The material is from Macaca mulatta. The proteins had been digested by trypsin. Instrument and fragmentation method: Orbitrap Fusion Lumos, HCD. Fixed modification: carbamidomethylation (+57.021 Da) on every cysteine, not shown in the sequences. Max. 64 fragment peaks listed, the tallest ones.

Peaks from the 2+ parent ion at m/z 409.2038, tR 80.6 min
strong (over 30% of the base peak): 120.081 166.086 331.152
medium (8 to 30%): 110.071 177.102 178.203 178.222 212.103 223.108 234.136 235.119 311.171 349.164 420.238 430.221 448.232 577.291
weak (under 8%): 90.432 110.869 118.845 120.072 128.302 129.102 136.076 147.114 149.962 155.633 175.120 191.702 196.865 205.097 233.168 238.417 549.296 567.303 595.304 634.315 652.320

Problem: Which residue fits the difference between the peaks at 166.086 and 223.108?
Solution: The peaks are 57.022 apart, matching glycine (G) with residue mass 57.021.

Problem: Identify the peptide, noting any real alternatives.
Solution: HPNVFGF
Assignment confidence: high
Other possibilities: -

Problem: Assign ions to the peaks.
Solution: immonium F 120.081, y_1 166.086, b_3-H2O 331.152, y_2 223.108, b_2 235.119, b_4 448.232, b_4-H2O 430.221, int(PNV) 311.171, b_3 349.164, immonium H 110.071, int(PN) 212.103, a_4 420.238, b_5-H2O 577.291, b_6-H2O 634.315, b_6 652.320, a_5 567.303, b_5 595.304, y_2-H2O 205.097

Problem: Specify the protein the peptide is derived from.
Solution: Histidine-rich glycoprotein (HRG, F6ZZL9), residues 211 to 217; it is shared, with other genes numbering 1.